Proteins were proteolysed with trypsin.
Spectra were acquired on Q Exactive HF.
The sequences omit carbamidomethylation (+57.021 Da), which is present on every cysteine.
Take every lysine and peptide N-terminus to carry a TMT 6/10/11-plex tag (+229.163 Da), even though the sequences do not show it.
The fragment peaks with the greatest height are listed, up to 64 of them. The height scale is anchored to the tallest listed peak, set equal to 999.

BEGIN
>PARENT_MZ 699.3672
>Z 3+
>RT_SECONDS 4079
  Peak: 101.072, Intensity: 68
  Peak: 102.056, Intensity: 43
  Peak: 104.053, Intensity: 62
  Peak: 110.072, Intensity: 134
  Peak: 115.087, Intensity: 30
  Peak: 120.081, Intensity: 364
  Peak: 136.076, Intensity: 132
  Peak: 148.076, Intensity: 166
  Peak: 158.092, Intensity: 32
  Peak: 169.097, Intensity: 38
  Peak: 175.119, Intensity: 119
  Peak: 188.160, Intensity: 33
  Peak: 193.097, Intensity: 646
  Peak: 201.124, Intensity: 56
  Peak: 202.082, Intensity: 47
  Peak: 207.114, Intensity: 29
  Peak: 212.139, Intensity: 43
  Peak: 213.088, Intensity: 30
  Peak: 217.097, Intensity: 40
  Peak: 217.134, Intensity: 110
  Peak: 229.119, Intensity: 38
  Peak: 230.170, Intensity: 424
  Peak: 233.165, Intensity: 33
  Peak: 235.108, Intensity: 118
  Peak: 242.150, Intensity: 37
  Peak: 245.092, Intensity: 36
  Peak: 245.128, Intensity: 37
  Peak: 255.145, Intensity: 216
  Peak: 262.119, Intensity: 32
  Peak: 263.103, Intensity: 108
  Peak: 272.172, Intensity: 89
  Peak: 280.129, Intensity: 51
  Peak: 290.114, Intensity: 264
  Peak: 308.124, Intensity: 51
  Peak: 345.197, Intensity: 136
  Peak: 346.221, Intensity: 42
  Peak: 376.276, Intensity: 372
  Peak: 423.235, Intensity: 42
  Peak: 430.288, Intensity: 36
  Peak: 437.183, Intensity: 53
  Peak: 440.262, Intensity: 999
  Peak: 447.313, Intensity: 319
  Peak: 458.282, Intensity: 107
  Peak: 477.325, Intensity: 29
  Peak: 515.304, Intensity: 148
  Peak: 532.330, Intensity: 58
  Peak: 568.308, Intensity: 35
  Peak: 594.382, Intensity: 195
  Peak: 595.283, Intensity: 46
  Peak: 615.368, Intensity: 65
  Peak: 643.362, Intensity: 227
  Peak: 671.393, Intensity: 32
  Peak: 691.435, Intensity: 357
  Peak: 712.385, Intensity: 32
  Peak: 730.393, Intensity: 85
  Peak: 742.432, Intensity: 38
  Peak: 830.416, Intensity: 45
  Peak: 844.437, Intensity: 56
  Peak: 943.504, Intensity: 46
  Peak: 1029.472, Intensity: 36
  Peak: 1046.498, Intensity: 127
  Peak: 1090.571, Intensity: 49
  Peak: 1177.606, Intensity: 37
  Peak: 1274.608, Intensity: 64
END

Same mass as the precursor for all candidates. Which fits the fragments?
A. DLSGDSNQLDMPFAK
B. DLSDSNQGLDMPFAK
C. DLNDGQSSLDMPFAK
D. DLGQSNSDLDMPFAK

The answer is D, DLGQSNSDLDMPFAK.

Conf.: high
Assigned peaks: imm. Q 101.072, imm. M 104.053, imm. F 120.081, int. DL-CO 201.124, int. SN 202.082, int. PF-CO 217.134, int. DL 229.119, whole tag 230.170, int. PF 245.128, b1 345.197, y4^2 346.221, y1 376.276, a2 430.288, y2 447.313, b2 458.282, b3 515.304, y3 594.382, a4 615.368, b4 643.362, y4 691.435, b5-H2O 712.385, b5 730.393, b6 844.437, b8-NH3 1029.472, b8 1046.498, b10 1274.608